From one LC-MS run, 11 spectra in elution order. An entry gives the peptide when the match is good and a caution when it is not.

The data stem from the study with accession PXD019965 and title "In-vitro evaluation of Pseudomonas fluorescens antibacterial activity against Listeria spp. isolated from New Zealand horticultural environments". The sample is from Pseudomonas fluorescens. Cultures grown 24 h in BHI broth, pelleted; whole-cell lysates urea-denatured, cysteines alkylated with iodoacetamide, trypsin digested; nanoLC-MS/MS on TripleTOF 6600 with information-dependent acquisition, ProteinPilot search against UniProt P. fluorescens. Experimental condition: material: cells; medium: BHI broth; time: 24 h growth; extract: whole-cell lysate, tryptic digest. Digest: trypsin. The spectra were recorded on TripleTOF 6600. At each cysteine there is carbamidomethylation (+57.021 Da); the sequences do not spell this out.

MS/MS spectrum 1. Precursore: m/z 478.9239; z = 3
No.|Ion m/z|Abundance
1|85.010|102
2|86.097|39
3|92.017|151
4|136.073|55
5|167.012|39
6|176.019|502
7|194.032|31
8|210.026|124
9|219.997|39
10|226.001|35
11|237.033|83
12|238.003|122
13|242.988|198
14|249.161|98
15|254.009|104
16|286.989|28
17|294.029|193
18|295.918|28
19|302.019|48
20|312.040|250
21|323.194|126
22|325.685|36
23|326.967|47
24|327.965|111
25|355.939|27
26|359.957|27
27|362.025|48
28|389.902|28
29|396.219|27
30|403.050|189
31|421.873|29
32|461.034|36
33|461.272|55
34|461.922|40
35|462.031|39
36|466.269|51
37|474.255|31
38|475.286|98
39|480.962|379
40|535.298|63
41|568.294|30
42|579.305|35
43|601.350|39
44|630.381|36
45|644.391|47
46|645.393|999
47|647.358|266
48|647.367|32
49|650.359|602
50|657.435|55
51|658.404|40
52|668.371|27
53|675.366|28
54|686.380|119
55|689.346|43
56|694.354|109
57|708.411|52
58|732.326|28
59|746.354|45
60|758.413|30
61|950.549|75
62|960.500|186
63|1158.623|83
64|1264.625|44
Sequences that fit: {"YLSEKQPSQVQK": "about even, 60%"}
Observed mass: 1433.750 Da
Peak assignments: 86.097: imm L/I, 136.073: imm Y, 249.161: a2, 668.371: y6-H2O, 686.380: y6, 1158.623: y10

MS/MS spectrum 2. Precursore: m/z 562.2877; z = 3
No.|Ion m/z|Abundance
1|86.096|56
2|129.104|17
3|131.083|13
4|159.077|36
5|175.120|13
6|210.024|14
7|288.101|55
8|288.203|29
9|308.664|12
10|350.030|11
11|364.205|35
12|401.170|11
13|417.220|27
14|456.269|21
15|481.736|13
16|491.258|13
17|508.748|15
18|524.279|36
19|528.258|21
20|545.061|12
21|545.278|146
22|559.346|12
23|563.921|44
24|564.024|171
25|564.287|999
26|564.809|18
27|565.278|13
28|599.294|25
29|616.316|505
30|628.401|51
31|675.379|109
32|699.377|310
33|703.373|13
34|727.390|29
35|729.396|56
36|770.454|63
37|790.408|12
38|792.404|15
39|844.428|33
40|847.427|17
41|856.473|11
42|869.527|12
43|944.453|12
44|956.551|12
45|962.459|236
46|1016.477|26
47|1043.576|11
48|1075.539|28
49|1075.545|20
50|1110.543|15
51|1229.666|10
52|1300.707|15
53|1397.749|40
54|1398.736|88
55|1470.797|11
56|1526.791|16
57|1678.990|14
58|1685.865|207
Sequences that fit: {"SAEPAADSSVAAPKDLR": "almost certain, 99%"}
PTMs: none
Monoisotopic mass: 1683.8428 Da
Explained intensity: 17%
Taxon: Pseudomonas fluorescens
Observed mass: 1683.841 Da
Peak assignments: 86.096: imm L/I, 131.083: a2, 159.077: b2, 175.120: y1, 288.203: y2, 699.377: y14++, 770.454: y7, 790.408: y16-H2O++, 869.527: y8, 956.551: y9, 1043.576: y10, 1229.666: y12, 1300.707: y13, 1397.749: y14, 1526.791: y15

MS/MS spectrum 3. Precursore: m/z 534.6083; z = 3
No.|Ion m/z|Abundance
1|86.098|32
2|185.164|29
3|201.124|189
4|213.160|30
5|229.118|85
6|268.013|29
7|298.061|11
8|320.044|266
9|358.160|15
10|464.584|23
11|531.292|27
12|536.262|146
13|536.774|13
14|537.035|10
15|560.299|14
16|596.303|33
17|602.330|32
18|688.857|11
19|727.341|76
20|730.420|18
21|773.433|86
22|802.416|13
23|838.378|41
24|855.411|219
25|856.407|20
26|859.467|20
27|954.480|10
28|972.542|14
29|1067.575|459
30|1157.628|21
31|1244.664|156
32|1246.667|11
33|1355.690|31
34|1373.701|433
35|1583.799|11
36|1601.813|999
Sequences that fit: {"DLESGQLEKAGANAAK": "almost certain, 99%"}
PTMs: none
Monoisotopic mass: 1600.8057 Da
Explained intensity: 61%
Observed mass: 1600.803 Da
Peak assignments: 86.098: imm L/I, 201.124: a2, 229.118: b2, 358.160: b3, 531.292: y6, 536.262: b10++, 602.330: y7, 730.420: y8, 859.467: y9, 972.542: y10, 1157.628: y12, 1244.664: y13, 1355.690: y14-H2O, 1373.701: y14, 1601.813: precursor

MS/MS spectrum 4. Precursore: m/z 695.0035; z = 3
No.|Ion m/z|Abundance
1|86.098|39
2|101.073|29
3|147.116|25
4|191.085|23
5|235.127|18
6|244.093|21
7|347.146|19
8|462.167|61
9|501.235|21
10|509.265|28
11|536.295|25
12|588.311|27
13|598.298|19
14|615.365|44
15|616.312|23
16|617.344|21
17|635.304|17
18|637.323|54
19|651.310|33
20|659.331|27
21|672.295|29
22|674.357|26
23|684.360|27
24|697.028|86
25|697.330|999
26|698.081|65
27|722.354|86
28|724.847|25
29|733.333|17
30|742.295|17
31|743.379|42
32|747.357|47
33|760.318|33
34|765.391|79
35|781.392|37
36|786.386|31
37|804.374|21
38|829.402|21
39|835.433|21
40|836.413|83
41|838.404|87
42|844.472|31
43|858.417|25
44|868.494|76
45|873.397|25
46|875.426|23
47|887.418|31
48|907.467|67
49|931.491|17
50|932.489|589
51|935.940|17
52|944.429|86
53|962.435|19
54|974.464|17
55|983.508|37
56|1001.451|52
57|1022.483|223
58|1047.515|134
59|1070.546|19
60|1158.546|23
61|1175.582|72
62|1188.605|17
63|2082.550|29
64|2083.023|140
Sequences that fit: {"VLCATAMGASVDAAQQQAYK": "highly likely, 95%"}
PTMs: only the fixed ones
Monoisotopic mass: 2081.9874 Da
Explained intensity: 20%
Observed mass: 2081.989 Da
Peak assignments: 86.098: imm L/I, 509.265: y4, 598.298: b6-H2O, 616.312: b6, 637.323: y5, 747.357: b7, 765.391: y6, 804.374: b8, 836.413: y7, 875.426: b9, 907.467: y8, 935.940: y18++, 944.429: b10-H2O, 962.435: b10, 1022.483: y9, 1158.546: b12-H2O

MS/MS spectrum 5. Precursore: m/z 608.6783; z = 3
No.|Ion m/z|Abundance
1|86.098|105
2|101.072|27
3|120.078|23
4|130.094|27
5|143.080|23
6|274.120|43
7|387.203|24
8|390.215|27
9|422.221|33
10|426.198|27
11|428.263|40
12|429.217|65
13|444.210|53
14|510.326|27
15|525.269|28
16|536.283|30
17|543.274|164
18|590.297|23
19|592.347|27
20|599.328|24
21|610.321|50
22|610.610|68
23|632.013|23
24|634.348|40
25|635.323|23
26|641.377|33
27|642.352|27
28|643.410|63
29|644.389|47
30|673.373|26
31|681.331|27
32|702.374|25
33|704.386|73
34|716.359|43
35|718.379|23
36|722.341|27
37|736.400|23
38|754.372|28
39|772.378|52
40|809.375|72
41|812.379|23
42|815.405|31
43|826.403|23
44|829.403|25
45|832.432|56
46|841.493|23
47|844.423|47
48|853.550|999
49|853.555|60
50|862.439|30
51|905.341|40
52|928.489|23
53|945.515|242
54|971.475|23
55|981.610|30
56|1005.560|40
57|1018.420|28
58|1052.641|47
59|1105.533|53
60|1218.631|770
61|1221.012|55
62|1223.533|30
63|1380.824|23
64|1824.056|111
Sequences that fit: {"AAETAVTQAQPILVNAVK": "highly likely, 90%"}
PTMs: none
Monoisotopic mass: 1823.0153 Da
Explained intensity: 39%
Observed mass: 1823.013 Da
Peak assignments: 86.098: imm L/I, 101.072: imm Q, 143.080: b2, 426.198: b5-H2O, 444.210: b5, 525.269: b6-H2O, 543.274: b6, 641.377: y12++, 643.410: y6, 754.372: b8-H2O, 772.378: b8, 826.403: b9-NH3, 853.550: y8, 971.475: b10, 981.610: y9, 1052.641: y10, 1380.824: y13

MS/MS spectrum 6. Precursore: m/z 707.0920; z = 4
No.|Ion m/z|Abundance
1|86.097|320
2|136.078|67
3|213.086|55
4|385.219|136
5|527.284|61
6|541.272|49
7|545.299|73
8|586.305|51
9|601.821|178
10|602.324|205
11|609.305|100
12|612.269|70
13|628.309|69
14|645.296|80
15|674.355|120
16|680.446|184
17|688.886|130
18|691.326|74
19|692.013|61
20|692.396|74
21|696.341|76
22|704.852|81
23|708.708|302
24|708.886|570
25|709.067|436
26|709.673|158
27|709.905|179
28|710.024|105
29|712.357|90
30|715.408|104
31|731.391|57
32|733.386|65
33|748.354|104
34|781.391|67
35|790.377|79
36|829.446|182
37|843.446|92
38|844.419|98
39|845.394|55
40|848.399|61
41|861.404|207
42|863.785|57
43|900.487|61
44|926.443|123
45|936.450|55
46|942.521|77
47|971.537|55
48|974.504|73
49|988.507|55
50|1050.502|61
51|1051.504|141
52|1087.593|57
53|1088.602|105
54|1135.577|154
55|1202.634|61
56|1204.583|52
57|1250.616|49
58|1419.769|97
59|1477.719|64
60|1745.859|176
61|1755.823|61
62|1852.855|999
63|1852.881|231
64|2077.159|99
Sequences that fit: {"ELQAQGYALPDYPETVTTDAEKETR": "highly likely, 90%"}
PTMs: none
Monoisotopic mass: 2824.3403 Da
Explained intensity: 15%
Observed mass: 2824.339 Da
Peak assignments: 86.097: imm L/I, 136.078: imm Y, 609.305: b6-H2O, 733.386: y6, 790.377: b7, 848.399: y7, 861.404: b8, 926.443: y16++, 974.504: b9, 1050.502: y9, 1250.616: y11

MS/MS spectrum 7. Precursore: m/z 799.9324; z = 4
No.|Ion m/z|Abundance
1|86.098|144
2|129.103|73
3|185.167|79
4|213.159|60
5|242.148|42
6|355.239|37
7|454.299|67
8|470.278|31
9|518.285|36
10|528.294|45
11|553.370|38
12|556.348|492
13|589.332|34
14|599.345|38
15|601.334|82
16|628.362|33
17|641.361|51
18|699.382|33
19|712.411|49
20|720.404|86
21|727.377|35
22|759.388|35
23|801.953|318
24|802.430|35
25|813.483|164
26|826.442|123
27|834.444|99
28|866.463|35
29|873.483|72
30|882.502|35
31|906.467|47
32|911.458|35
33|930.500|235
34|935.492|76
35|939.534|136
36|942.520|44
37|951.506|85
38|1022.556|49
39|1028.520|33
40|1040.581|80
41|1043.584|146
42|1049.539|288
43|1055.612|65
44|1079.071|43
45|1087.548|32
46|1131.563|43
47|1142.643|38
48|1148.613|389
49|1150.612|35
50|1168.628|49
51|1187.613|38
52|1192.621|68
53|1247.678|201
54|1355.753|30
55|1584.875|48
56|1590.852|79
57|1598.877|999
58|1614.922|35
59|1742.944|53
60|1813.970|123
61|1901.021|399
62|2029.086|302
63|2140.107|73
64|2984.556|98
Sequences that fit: {"VLEKMPQLTQQSAQMTQAKLESAVPVVNK": "highly likely, 90%"}
PTMs: none
Monoisotopic mass: 3195.6996 Da
Explained intensity: 41%
Observed mass: 3195.700 Da
Peak assignments: 86.098: imm L/I, 129.103: y1-H2O, 185.167: a2, 213.159: b2, 470.278: b8++, 556.348: y5, 601.334: b5, 813.483: y8, 826.442: b7, 939.534: b8, 942.520: y9, 1022.556: b9-H2O, 1040.581: b9, 1055.612: y10, 1079.071: y20++, 1150.612: b10-H2O, 1168.628: b10, 1192.621: b21++, 1742.944: y16, 1813.970: y17, 1901.021: y18, 2029.086: y19, 2140.107: y20-NH3, 2984.556: y27
Probable co-eluting peptide: WVKQNFPEVQVIGGNIATGAAAK, charge 3, m/z 800.10; its peaks: 589.332: y7, 873.483: y10, 930.500: y11, 1043.584: y12

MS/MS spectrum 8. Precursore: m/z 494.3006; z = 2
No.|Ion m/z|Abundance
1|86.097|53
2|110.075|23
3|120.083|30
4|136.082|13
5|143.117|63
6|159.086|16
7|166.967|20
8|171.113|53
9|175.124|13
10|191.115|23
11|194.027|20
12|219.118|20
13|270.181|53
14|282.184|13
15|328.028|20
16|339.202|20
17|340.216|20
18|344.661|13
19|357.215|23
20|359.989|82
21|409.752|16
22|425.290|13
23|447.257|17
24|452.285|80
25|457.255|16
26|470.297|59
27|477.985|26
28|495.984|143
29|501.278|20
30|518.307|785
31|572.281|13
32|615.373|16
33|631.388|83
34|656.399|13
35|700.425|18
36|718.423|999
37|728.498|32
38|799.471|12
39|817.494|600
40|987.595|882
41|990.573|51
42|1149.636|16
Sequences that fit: {"GIVSLPFVR": "highly likely, 95%"}
PTMs: none
Monoisotopic mass: 986.5913 Da
Explained intensity: 84%
Observed mass: 986.587 Da
Peak assignments: 86.097: imm L/I, 120.083: imm F, 143.117: a2, 171.113: b2, 270.181: b3, 339.202: b4-H2O, 357.215: b4, 452.285: b5-H2O, 470.297: b5, 501.278: y4-NH3, 518.307: y4, 631.388: y5, 718.423: y6, 817.494: y7, 987.595: precursor

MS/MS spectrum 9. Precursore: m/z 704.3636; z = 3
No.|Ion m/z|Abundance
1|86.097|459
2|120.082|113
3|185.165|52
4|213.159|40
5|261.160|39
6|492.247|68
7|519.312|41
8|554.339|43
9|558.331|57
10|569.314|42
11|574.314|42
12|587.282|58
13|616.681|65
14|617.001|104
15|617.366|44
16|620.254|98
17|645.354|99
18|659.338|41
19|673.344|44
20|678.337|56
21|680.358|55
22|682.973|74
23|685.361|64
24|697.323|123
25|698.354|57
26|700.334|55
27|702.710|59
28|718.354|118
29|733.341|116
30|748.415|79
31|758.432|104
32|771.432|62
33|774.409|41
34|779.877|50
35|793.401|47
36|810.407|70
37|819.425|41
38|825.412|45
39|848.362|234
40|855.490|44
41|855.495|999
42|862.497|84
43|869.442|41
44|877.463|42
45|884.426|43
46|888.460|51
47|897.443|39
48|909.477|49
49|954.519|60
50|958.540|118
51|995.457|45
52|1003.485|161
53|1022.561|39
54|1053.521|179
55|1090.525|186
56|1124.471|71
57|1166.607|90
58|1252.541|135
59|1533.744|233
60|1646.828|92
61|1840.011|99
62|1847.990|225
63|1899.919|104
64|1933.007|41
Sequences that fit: {"VIPMLPEELSNGLCSLNPK": "highly likely, 90%"}
PTMs: only the fixed ones
Monoisotopic mass: 2110.0802 Da
Explained intensity: 15%
Taxon: Pseudomonas fluorescens
Observed mass: 2110.069 Da
Peak assignments: 86.097: imm L/I, 185.165: a2, 213.159: b2, 554.339: b5, 558.331: y5, 698.354: precursor-H2O+++, 718.354: y6, 888.460: y8, 909.477: b8, 1022.561: b9
Probable co-eluting peptide: M[+15.9949]NPNFLDFEQPIADLQAK, charge 3, m/z 703.01; its peaks: 620.254: b5, 645.354: y6, 848.362: b7, 855.495: y8, 1124.471: b9, 1252.541: b10

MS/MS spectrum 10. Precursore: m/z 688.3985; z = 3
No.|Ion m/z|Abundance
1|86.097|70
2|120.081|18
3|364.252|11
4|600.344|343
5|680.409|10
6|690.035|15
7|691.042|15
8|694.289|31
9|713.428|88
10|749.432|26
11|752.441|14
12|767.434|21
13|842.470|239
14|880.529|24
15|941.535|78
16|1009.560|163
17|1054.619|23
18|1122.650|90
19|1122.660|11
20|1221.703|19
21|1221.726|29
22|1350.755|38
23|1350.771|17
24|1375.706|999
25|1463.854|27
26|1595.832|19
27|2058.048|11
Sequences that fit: {"RLPAELSLELVEIPLNTR": "highly likely, 90%"}
PTMs: none
Monoisotopic mass: 2062.1786 Da
Explained intensity: 52%
Taxon: Pseudomonas fluorescens
Observed mass: 2062.174 Da
Peak assignments: 86.097: imm L/I, 600.344: y5, 680.409: b6, 713.428: y6, 749.432: b7-H2O, 767.434: b7, 842.470: y7, 880.529: b8, 941.535: y8, 1009.560: b9, 1054.619: y9, 1122.650: b10, 1221.726: b11, 1350.755: b12, 1463.854: b13

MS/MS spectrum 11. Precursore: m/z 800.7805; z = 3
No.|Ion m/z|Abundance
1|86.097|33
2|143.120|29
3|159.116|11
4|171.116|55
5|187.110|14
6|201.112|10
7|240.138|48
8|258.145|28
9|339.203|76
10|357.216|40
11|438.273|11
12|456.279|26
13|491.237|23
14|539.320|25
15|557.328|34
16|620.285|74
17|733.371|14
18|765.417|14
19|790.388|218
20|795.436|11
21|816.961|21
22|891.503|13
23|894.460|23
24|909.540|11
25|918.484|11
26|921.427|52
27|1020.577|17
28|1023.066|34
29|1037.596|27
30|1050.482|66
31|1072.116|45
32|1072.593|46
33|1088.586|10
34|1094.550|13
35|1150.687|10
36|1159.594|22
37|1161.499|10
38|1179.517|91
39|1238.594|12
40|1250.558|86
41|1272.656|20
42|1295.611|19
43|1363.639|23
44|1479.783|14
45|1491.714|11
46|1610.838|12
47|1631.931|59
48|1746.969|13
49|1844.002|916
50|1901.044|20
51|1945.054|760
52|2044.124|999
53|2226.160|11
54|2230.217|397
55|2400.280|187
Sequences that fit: {"AVSVVTPDLAASLAAVQAYLERR": "highly likely, 90%"}
PTMs: none
Monoisotopic mass: 2399.3173 Da
Explained intensity: 74%
Observed mass: 2399.320 Da
Peak assignments: 86.097: imm L/I, 143.120: a2, 171.116: b2, 187.110: internal VS, 240.138: b3-H2O, 258.145: b3, 339.203: b4-H2O, 357.216: b4, 438.273: b5-H2O, 456.279: b5, 539.320: b6-H2O, 557.328: b6, 918.484: y7-NH3, 1072.116: y20++, 1088.586: y9-NH3, 1631.931: y15, 1746.969: y16, 1844.002: y17, 1945.054: y18, 2044.124: y19, 2230.217: y21